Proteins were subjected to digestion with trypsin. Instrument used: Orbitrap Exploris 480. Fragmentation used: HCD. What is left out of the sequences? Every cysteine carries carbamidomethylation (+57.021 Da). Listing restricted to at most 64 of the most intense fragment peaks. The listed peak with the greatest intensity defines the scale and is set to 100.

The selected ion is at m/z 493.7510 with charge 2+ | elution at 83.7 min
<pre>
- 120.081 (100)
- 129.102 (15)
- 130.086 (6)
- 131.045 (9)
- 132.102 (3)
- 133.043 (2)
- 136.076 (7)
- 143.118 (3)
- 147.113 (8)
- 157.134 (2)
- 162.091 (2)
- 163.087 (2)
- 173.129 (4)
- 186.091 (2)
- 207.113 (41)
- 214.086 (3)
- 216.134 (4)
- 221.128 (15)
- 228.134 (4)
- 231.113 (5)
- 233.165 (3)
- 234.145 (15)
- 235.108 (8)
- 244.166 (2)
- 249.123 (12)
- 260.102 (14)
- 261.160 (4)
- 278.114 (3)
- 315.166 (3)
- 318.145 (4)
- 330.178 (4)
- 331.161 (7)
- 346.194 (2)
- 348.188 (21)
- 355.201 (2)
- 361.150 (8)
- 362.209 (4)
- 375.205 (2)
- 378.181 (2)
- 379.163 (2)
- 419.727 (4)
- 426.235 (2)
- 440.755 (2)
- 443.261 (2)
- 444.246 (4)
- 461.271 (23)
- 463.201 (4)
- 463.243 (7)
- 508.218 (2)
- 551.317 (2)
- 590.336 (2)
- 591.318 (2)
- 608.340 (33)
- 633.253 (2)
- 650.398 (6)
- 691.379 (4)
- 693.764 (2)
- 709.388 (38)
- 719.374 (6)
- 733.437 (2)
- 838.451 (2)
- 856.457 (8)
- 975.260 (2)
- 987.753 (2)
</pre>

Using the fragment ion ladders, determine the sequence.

Neutral mass 985.487 Da (precursor m/z 493.7510, 2+).

y series, read from the C-terminus, beginning at water plus a proton (19.018):
y1 147.113: +128.095 = K
y2 234.145: +87.032 = S
y3 348.188: +114.043 = N
y4 461.271: +113.083 = L/I
y5 608.340: +147.069 = F
y6 709.388: +101.048 = T
y7 856.457: +147.069 = F
From the final y ion to the whole peptide (MH+): 130.04 = S with the terminal +43.01

The b ladder begins at 1.007 (a proton) and is read from the N-terminus:
b1 131.045: +130.038 = S with the terminal +43.01
b2 278.114: +147.069 = F
b3 379.163: +101.049 = T

Peptide matched to the spectrum: (carb)-SFTFLNSK, computed mass 985.487 Da. The masses do not tell L from I, so that choice is not read from the ladders.

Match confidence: fairly confident, 90%
Annotation:
* 120.081 = Imm-F
* 129.102 = y1-H2O
* 130.086 = y1-NH3
* 131.045 = b1
* 147.113 = y1
* 216.134 = y2-H2O
* 221.128 = int. FT-CO
* 228.134 = int. LN
* 231.113 = int. FT-H2O
* 233.165 = int. FL-CO
* 234.145 = y2
* 249.123 = int. FT
* 260.102 = b2-H2O
* 261.160 = int. FL
* 278.114 = b2
* 315.166 = int. LNS
* 330.178 = y3-H2O
* 331.161 = y3-NH3
* 346.194 = y6-H2O(2+)
* 348.188 = y3
* 355.201 = y6(2+)
* 361.150 = b3-H2O
* 362.209 = int. TFL
* 375.205 = int. FLN
* 379.163 = b3
* 419.727 = y7-H2O(2+)
* 443.261 = y4-H2O
* 444.246 = y4-NH3
* 461.271 = y4
* 508.218 = b4-H2O
* 590.336 = y5-H2O
* 591.318 = y5-NH3
* 608.340 = y5
* 691.379 = y6-H2O
* 709.388 = y6
* 838.451 = y7-H2O
* 856.457 = y7